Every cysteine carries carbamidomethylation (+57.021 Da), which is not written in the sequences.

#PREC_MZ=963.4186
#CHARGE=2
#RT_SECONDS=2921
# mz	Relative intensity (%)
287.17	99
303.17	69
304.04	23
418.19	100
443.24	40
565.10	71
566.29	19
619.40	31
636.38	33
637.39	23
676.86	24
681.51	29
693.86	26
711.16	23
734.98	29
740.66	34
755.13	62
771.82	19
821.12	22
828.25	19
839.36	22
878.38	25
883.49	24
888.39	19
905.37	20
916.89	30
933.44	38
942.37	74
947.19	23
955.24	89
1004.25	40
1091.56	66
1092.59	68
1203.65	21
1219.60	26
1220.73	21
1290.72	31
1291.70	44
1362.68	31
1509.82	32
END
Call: (carb)-ENMFAAQSAGEEAEDKR, 0.85
Modified residues: carbamylation on the N-terminus | Elemental formula: C77H120N24O32S | Monoisotopic mass: 1924.8221 Da | Precursor mass error: +0.3 ppm | Matched intensity: 49% | Backbone bonds with an ion: 9 of 16 | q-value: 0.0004 | Species: Methylorubrum extorquens | Precursor neutral mass: 1924.823 Da | Stretches of unproven order: E1-N2, G10-D15, K16-R17
Fragment matches: 287.17 is b2, 303.17 is y2, 418.19 is b3 or y3, 565.10 is b4, 566.29 is b4 13C, 619.40 is b5-NH3, 636.38 is b5, 681.51 is y13(2+), 755.13 is y14(2+), 905.37 is b8-NH3, 933.44 is y8, 1004.25 is y9, 1091.56 is y10, 1219.60 is y11, 1220.73 is y11 13C, 1290.72 is y12

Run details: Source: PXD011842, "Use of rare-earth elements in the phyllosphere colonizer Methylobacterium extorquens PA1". Sample from Methylorubrum extorquens PA1. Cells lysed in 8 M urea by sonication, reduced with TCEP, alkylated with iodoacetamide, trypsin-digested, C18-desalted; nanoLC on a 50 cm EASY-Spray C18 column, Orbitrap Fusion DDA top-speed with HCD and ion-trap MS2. Sample details: strain: PA1; material: bacterial cells. Protease: trypsin. Recorded with HCD fragmentation (instrument: Orbitrap Fusion). Expect fragment mass errors of up to 0.5 m/z.